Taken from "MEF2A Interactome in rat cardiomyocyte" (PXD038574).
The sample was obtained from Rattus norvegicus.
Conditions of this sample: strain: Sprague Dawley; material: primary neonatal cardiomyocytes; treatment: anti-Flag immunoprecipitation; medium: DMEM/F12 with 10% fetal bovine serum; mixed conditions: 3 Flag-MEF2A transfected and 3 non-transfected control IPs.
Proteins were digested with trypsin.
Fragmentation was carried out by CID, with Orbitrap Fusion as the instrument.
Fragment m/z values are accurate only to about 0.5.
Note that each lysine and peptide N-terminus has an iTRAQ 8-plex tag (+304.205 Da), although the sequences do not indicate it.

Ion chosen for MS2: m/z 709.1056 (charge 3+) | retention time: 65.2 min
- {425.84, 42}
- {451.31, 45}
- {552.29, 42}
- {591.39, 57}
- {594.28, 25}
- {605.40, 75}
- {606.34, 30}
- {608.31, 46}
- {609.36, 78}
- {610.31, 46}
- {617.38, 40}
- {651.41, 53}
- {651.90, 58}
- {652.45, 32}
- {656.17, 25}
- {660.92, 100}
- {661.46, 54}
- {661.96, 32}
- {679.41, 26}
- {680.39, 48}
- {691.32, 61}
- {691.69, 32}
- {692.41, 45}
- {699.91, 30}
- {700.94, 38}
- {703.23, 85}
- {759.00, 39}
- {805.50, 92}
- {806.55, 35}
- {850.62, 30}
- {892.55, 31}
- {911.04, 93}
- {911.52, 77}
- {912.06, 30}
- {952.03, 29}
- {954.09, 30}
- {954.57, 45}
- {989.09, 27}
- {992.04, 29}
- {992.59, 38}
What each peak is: 451.31 [y1 +K] | 609.36 [y3 +SA] | 805.50 [y5 +PV] | 892.55 [y6 +S] | 850.62 [b2 +KL] | 425.84 [b2(2+)] | 617.38 [b6(2+)] | 660.92 [b7(2+) +S] | 759.00 [b9(2+) +PV] | 703.23 [p-H2O(3+)] | 806.55 [y5 13C]
Rank 1: KLPQSASPVSAK
Posterior probability: 0.90
Chemical formula: C74[13C]21H165N24[15N]3O26
Calculated mass: 2124.3035 Da
From protein: Protein deacetylase HDAC6 (Hdac6, A0A8I6GM68)
Taxon: Rattus norvegicus
Measured neutral mass: 2124.295 Da